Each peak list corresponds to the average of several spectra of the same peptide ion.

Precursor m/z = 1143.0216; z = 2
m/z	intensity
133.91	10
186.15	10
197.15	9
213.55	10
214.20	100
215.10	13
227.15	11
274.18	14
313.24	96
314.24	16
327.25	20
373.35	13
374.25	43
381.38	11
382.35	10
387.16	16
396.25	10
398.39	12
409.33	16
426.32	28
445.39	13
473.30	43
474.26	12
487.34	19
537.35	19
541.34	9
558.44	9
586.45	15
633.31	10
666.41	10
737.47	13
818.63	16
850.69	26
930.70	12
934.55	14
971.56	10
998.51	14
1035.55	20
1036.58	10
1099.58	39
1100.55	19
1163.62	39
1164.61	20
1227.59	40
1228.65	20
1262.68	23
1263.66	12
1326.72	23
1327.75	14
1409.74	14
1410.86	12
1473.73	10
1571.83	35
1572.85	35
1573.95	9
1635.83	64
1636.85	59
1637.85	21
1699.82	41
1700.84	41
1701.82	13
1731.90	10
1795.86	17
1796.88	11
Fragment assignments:
214.20	b2
313.24	b3
1700.84	y14 isotope
1699.82	y14
1227.59	y10
1099.58	y9
426.32	b4
850.69	y14++
1326.72	y11
1228.65	y10 isotope
537.35	y4
1100.55	y9 isotope
409.33	b4-NH3 or y3
586.45	b5
1327.75	y11 isotope
998.51	y8
737.47	y6
930.70	y15++
398.39	a4
666.41	y5 or b6-NH3
1473.73	y12
1731.90	b15-NH3
186.15	a2
541.34	y9-H2O++
558.44	a5
197.15	b2-NH3
Suggested sequence: VNVLC(+57.02)PEFVQTNM(+15.99)AEQM(+15.99)SR (prob. 0.99)
Modifications: carbamidomethylation on C5, oxidation on M13 and oxidation on M17
Elemental formula: C94H153N27O33S3
Explained intensity: 47%
Bond coverage: 11 of 18

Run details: The sample was obtained from Zea mays. Fragmentation = HCD. Expect fragment mass errors of up to 0.5 m/z.